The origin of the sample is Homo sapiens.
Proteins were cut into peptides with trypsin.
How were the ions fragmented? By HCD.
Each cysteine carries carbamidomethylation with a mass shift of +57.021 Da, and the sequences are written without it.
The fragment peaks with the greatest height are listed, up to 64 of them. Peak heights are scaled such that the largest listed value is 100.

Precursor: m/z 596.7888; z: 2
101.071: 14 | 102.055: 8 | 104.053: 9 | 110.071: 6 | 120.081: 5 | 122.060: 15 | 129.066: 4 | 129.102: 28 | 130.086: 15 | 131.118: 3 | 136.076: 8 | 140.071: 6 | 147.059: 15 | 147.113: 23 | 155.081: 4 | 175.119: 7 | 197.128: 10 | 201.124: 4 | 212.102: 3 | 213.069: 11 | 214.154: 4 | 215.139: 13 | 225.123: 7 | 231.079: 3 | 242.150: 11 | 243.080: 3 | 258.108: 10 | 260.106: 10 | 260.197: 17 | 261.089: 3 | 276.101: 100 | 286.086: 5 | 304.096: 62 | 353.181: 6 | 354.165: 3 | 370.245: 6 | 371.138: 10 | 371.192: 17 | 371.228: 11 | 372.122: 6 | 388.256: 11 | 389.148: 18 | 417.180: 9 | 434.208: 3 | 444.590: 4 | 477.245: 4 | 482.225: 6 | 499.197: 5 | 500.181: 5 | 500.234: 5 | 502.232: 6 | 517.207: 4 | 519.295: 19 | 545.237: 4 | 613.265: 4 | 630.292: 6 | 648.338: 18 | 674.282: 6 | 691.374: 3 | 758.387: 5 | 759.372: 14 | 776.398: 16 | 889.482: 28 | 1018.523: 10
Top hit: (+43.01)-MELQEMQLK (0.50); (+43.01)-MEIQEMQLK (0.50)
Precursor neutral mass: 1191.563 Da
Peak identities under the best match: 101.071 (imm(Q)); 102.055 (imm(E)); 104.053 (imm(M)); 129.102 (y1-H2O); 130.086 (y1-NH3); 147.059 (a1); 147.113 (y1); 214.154 (int LQ-CO); 242.150 (int LQ); 243.080 (int EM-H2O); 258.108 (int QE); 260.106 (int MQ); 260.197 (y2); 261.089 (int EM); 276.101 (a2); 286.086 (b2-H2O); 304.096 (b2); 353.181 (int ELQ-H2O); 370.245 (y3-H2O); 371.138 (int QEM-H2O); 371.192 (int ELQ); 371.228 (y3-NH3); 388.256 (y3); 389.148 (int QEM); 417.180 (b3); 500.234 (int ELQE); 502.232 (int LQEM); 517.207 (int QEMQ); 519.295 (y4); 545.237 (b4); 648.338 (y5); 674.282 (b5); 758.387 (y6-H2O); 759.372 (y6-NH3); 776.398 (y6); 889.482 (y7); 1018.523 (y8)